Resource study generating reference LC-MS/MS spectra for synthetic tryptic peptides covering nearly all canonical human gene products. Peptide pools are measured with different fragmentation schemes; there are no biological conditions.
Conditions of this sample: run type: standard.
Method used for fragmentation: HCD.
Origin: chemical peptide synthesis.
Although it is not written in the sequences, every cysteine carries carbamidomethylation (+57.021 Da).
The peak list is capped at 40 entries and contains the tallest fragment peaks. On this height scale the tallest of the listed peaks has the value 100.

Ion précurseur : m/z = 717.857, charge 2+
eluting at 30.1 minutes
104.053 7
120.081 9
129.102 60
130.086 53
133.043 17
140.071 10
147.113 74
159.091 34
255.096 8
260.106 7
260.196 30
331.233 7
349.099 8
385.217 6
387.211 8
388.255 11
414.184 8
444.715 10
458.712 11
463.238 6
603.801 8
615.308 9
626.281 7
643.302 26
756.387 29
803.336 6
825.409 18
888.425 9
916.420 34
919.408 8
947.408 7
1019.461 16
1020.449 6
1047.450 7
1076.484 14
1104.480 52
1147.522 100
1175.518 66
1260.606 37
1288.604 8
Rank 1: IDREELCMGAIK
Conf.: 0.99
Molecular formula: C59H103N17O20S2
Calculated mass: 1433.7007 Da
Explained intensity: 84%
Observed mass: 1433.699 Da
Residues whose order the peaks leave open: I1-D2
Peak identities:
y1: 147.11
y2: 260.20
y3: 331.23
y4: 388.26
y10^2+: 603.80
b3: 385.22
b5: 643.30
b6: 756.39
b7: 916.42
b7^2+: 458.71
b8: 1047.45
b9: 1104.48
b10: 1175.52
b11: 1288.60
y1-18: 129.10
y1-17: 130.09
b5-17: 626.28
a5: 615.31
a7: 888.43
a8: 1019.46
a9: 1076.48
a10: 1147.52
a11: 1260.61
int(MGA): 260.11
int(CMG): 349.10
imm(M): 104.05
imm(C(cam)): 133.04